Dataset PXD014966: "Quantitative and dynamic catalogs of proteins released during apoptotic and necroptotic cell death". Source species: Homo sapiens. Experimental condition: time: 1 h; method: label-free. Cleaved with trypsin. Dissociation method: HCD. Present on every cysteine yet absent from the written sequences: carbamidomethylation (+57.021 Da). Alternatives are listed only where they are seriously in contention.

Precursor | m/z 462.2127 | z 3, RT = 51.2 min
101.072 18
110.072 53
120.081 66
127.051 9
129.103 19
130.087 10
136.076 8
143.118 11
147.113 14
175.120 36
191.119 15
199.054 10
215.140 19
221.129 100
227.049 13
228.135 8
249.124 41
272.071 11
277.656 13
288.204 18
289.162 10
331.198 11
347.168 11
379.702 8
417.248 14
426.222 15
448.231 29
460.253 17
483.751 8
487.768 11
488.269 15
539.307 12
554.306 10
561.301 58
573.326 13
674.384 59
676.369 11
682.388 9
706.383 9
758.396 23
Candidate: CQ(-nh3)FAHGFHELR
Confidence in the match: likely, 75%
Measured neutral mass: 1383.616 Da
Fragment ions:
- 175.120: y1
- 288.204: y2
- 417.248: y3
- 554.306: y4
- 277.656: y4++
- 758.396: y6
- 379.702: y6++
- 448.231: y7++
- 483.751: y8++
- 272.071: b2
- 110.072: imm(H)
- 120.081: imm(F)